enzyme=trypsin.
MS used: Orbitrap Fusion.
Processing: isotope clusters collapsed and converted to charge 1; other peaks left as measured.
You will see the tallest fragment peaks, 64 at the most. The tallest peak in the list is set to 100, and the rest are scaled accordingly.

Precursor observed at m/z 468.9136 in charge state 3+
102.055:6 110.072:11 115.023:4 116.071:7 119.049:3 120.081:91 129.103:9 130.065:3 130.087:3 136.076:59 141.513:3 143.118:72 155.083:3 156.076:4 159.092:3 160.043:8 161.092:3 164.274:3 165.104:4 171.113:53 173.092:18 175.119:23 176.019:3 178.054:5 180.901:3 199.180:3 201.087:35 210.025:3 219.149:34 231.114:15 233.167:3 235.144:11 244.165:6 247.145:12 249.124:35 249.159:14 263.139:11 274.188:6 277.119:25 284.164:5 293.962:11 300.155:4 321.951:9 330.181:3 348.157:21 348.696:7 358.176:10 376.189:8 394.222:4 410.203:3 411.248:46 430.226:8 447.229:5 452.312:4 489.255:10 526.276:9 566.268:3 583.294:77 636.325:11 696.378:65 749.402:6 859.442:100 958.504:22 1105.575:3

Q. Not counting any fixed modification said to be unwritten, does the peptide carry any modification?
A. No, nothing to report.

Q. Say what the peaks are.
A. 175.119 -> y1 +R, 274.188 -> y2 +V, 411.248 -> y3 +H, 526.276 -> y4 +D, 583.294 -> y5 +G, 696.378 -> y6 +L, 348.696 -> y6^2, 859.442 -> y7 +Y, 430.226 -> y7^2, 958.504 -> y8 +V, 1105.575 -> y9 +F, 171.113 -> b2 +VA, 300.155 -> b3 +E, 447.229 -> b4 +F, 566.268 -> b10^2, 394.222 -> y3-NH3, 143.118 -> a2, 173.092 -> int AE-CO, 201.087 -> int AE, 219.149 -> int FV-CO, 235.144 -> int VY-CO, 247.145 -> int FV, 249.124 -> int EF-CO, 263.139 -> int VY, 277.119 -> int EF, 348.157 -> int AEF, 358.176 -> int EFV-H2O, 376.189 -> int EFV, 102.055 -> immonium E, 110.072 -> immonium H, 120.081 -> immonium F, 136.076 -> immonium Y

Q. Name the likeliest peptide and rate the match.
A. VAEFVYLGDHVR (confident, 99%)

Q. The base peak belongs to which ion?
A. The ion y7 accounts for m/z 859.442: the last 7 residues (YLGDHVR), charge 1+.

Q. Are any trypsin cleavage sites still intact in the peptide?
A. Zero.